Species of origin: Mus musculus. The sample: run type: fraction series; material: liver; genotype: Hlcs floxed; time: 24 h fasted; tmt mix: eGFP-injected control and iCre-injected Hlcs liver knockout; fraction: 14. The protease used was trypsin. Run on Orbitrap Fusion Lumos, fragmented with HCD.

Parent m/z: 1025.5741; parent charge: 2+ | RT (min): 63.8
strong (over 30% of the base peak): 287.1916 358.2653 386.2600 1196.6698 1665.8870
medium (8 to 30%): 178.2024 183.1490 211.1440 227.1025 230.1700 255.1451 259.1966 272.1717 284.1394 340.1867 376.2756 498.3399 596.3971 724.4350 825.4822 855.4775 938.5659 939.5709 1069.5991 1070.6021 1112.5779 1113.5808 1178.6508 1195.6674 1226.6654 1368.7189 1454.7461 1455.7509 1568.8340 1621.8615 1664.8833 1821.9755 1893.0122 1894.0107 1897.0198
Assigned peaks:
272.1717	y2 +PR
498.3399	y4 +LL
724.4350	y6 +PE
825.4822	y7 +T
938.5659	y8 +I
1195.6674	y10 +QE
1454.7461	y13 +SGD
1664.8833	y15 +PL
287.1916	b1 +(tmt)-G
386.2600	b2 +V
596.3971	b4 +PL
855.4775	b7 +SGD
1112.5779	b9 +QE
1665.8870	b14
255.1451	y2-NH3
1178.6508	y10-NH3
259.1966	a1
358.2653	a2
183.1490	internal PL-CO
211.1440	internal PL
227.1025	internal PE
340.1867	internal PEL
230.1700	whole tag
939.5709	y8 isotope
1113.5808	b9 isotope
ID: (tmt)-GVPLSGDQEITPELLPR
Estimated confidence: 0.99
Modified residues: a TMT 6/10/11-plex tag on the N-terminus | Chemical formula: C88[13C]4H153N22[15N]O29 | Theoretical neutral mass: 2049.1309 Da | Precursor mass error: +1.3 ppm | Intensity explained: 72% | Neutral mass: 2049.134 Da